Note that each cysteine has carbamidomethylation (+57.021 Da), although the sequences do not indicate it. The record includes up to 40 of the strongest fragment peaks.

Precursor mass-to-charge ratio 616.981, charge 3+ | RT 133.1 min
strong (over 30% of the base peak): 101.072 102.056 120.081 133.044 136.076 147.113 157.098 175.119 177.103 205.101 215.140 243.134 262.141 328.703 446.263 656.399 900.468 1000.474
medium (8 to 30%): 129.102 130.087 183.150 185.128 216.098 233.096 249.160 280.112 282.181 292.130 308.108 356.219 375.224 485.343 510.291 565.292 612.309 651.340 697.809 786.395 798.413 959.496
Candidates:
* LEIYQSSQDEPIALDK, confident
Mods: none; Calculated monoisotopic mass: 1847.9153 Da; Share of listed intensity explained: 54%; Bond coverage: 8 of 15; Protein: Nucleolar protein 4-like (NOL4L, Q96MY1); Position in protein: 289-304; Species: Homo sapiens; Measured neutral mass: 1847.921 Da
Marked peaks: [(101.072, "imm(Q)"), (102.056, "imm(E)"), (129.102, "y1-H2O"), (130.087, "y1-NH3"), (136.076, "imm(Y)"), (147.113, "y1"), (185.128, "int IA"), (215.140, "a2"), (216.098, "int QS"), (243.134, "b2"), (262.141, "y2"), (282.181, "int PIA"), (292.130, "int YQ"), (328.703, "y6 2+"), (356.219, "b3"), (375.224, "y3"), (446.263, "y4"), (510.291, "int PIALD"), (656.399, "y6"), (900.468, "y8")]

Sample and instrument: Taxon: Homo sapiens. Proteomes of microdissected cells from formalin-fixed paraffin-embedded human colorectal normal mucosa, adenoma and cancer were compared. The design supports comparison of disease groups across patients, with several runs per patient sample. The sample: material: colorectal tissue, microdissected cells (FFPE); clinical group: adenoma. Digestion protease: trypsin. These are HCD spectra.